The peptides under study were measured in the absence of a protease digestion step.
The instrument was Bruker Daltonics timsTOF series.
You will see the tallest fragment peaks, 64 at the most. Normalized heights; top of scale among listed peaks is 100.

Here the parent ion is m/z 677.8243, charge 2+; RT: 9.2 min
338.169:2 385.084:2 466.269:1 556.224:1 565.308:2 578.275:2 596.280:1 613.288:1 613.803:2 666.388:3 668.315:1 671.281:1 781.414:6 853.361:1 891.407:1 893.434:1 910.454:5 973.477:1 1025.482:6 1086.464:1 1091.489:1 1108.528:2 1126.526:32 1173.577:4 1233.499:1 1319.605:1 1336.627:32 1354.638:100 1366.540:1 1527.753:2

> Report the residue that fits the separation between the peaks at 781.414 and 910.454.
The step is 129.040; glutamate (E) has residue mass 129.043 and matches it.

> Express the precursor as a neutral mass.
1353.634 Da, found by subtracting 1.00728 from the m/z and multiplying the difference by 2.

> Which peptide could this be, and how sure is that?
1) EVTDEDTVKRY	99%

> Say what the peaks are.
{"y3": 466.269, "y5": 666.388, "y6": 781.414, "y7": 910.454, "y8": 1025.482, "y9": 1126.526, "b10": 1173.577, "y7-NH3": 893.434, "y9-H2O": 1108.528, "b5-H2O": 556.224, "b10-H2O²⁺": 578.275, "prec": 1354.638}